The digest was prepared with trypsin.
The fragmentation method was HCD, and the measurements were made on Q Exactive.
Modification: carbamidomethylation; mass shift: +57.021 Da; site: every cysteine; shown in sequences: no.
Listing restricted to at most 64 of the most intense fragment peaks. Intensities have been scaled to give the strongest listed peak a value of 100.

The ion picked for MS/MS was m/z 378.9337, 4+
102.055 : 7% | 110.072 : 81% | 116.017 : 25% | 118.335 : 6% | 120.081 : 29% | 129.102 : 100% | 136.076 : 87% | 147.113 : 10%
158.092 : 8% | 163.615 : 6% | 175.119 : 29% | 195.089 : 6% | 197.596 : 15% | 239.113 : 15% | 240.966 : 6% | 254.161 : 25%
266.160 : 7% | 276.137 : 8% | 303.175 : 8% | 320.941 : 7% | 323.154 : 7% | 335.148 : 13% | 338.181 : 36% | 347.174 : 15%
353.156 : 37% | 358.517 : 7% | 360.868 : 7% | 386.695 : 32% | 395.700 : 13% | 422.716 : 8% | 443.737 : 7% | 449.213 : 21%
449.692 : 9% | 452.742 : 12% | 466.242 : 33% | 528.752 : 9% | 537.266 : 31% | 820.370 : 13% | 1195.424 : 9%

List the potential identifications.
HTGGSPRPPCQYR (confidence 99%)

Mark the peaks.
* 110.072 = immonium H
* 136.076 = immonium Y
* 158.092 = y1-NH3+
* 175.119 = y1+
* 239.113 = b2+
* 254.161 = internal-PR
* 335.148 = b4-H2O+
* 338.181 = y2+
* 347.174 = b7++
* 353.156 = b4+
* 358.517 = y8+++
* 386.695 = b8-H2O++
* 395.700 = b8++
* 449.213 = y3-NH3+
* 466.242 = y3+
* 528.752 = y8-NH3++
* 537.266 = y8++
* 820.370 = y6+

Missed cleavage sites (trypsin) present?
The peptide contains none.